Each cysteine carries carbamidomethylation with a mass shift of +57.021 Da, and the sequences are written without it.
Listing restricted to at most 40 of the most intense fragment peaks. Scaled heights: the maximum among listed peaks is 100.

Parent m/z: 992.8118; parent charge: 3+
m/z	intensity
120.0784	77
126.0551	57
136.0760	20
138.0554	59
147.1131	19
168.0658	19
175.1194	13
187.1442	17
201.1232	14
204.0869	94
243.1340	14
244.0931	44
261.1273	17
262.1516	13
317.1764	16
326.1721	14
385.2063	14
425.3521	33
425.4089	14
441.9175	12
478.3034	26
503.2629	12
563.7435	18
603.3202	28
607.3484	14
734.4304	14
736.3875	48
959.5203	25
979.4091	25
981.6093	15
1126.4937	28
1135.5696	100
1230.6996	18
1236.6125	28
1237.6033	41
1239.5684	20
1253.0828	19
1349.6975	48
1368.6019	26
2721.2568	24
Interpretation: FAQENELM[+15.9949]FLETSALTGENVEEAFLK - 90%
Backbone bonds with an ion: 11 of 25
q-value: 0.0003
Explained peaks: y10 1135.5696, imm F 120.0784, y6 736.3875, y12 1349.6975, b9 1126.4937, y11 1236.6125, y4 478.3034, b11 1368.6019, b8 979.4091, b10 1239.5684, y1 147.1131, y5 607.3484

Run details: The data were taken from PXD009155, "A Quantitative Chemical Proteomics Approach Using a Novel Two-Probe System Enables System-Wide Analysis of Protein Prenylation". The study covers Homo sapiens and Mus musculus. Digestion protease: trypsin. Tandem mass spectra were obtained on Q Exactive.